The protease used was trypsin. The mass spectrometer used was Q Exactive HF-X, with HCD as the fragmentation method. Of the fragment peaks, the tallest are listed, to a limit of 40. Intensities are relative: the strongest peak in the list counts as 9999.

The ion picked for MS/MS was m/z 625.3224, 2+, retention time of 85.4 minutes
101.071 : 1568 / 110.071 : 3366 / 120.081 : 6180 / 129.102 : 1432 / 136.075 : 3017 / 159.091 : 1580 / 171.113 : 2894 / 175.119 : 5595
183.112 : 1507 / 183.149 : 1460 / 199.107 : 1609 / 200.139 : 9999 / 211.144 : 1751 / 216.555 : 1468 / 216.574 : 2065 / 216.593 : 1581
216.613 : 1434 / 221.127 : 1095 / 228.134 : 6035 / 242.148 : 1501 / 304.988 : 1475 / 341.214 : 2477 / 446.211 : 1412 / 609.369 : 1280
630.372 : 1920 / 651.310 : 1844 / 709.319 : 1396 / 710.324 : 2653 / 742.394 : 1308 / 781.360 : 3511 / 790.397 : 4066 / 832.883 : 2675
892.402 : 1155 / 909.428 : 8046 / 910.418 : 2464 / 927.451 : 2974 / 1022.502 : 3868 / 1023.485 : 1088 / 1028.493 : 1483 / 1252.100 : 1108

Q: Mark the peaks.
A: 175.119 = y1 +R; 710.324 = y5; 781.360 = y6 +A; 909.428 = y7 +Q; 1022.502 = y8 +I; 228.134 = b2 +NL; 341.214 = b3 +I; 892.402 = y7-NH3; 446.211 = y7-H2O++; 200.139 = a2; 242.148 = internal-IQ; 101.071 = imm. Q; 120.081 = imm. F

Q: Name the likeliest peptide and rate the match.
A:
#1 NLIQAFLC(cam)DR (confidence 0.99)

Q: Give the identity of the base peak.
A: That's a2 at m/z 200.139, in other words the first 2 residues (NL), charge 1+, minus CO.

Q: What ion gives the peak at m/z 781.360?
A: The annotation at m/z 781.360 is y6, which stands for the last 6 residues (AFLCDR), charge 1+.